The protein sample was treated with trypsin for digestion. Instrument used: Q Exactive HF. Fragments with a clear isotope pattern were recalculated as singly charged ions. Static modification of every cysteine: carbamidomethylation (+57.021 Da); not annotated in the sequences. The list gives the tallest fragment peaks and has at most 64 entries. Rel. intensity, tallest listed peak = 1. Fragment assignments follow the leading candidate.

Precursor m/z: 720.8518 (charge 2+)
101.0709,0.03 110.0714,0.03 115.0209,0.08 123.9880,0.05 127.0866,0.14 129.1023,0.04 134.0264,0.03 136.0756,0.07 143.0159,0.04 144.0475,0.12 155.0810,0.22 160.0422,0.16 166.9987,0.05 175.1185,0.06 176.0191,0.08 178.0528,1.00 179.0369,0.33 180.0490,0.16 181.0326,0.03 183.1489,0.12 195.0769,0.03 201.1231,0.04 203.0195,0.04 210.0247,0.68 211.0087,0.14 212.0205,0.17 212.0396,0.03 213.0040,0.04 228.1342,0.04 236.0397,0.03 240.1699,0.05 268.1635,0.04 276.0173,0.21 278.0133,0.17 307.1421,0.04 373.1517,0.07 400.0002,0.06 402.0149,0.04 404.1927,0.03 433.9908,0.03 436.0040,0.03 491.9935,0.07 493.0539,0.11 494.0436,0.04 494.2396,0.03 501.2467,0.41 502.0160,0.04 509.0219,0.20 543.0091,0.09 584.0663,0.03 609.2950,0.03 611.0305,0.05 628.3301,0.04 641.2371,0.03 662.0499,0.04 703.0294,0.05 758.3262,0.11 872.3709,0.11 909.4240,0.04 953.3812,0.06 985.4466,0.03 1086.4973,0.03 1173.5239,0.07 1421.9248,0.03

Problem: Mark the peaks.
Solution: y2 +CK (307.1421), y3 +P (404.1927), y4 +P (501.2467), y6 +PC (758.3262), y7 +N (872.3709), y8 +I (985.4466), y9 +T (1086.4973), y10 +S (1173.5239), b2 +GP (155.0810), b3 +I (268.1635), y1-H2O (129.1023), a2 (127.0866), a3 (240.1699)

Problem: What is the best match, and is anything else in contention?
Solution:
1. GPISTINPCPPCK, probability 99%

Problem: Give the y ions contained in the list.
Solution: y2, y3, y4, y6, y7, y8, y9 and y10.

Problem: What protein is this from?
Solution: Immunoglobulin heavy constant gamma 2B (Ighg2b, P01867), residues 100 to 112; the same sequence is also encoded elsewhere (other genes: 3).